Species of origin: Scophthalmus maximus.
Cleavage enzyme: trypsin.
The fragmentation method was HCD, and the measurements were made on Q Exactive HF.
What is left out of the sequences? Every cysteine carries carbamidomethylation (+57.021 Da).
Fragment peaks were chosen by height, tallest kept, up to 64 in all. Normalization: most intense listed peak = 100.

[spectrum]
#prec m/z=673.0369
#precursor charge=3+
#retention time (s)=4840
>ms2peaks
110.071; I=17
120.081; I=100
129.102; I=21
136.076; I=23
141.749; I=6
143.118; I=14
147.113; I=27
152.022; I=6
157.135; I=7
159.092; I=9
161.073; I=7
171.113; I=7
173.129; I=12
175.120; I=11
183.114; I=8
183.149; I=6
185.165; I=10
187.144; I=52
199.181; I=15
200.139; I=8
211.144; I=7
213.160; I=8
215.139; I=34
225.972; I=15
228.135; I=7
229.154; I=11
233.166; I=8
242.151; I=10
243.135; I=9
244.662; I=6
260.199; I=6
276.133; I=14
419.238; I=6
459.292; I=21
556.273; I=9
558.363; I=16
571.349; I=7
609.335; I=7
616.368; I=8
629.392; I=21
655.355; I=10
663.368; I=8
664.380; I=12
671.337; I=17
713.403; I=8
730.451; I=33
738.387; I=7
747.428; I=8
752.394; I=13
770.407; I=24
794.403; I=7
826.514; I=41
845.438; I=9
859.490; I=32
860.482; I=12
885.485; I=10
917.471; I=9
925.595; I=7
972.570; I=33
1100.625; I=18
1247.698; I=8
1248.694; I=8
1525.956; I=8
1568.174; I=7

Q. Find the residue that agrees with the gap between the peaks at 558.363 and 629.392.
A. With a residue mass of 71.037, alanine (A) matches the gap of 71.029.

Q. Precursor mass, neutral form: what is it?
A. 2016.089 Da = 3 × (m/z − 1.00728).

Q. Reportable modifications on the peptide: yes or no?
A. The answer is no.

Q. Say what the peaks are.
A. 147.113 [y1+ +K] | 260.199 [y2+ +I] | 459.292 [y5+ +GAA] | 558.363 [y6+ +V] | 629.392 [y7+ +A] | 730.451 [y8+ +T] | 859.490 [y9+ +E] | 972.570 [y10+ +L] | 1100.625 [y11+ +Q] | 1247.698 [y12+ +F] | 215.139 [b2+ +TL] | 671.337 [b7+] | 770.407 [b8+ +V] | 917.471 [b9+ +F] | 129.102 [y1-H2O+] | 752.394 [b8-H2O+] | 187.144 [a2+] | 143.118 [internal GL-CO] | 171.113 [internal GL] | 200.139 [internal LN-CO] | 228.135 [internal LN] | 242.151 [internal QL] | 243.135 [internal LE] | 276.133 [internal FQ] | 120.081 [Imm-F] | 1248.694 [y12+ isotope]

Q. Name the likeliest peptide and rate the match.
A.
#1 TLDGGLNVFQLETAVGAAIK [0.99]

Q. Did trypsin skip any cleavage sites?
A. Zero missed sites.

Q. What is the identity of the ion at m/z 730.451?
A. The signal at m/z 730.451 is annotated y8+: the last 8 residues (TAVGAAIK), charge 1+.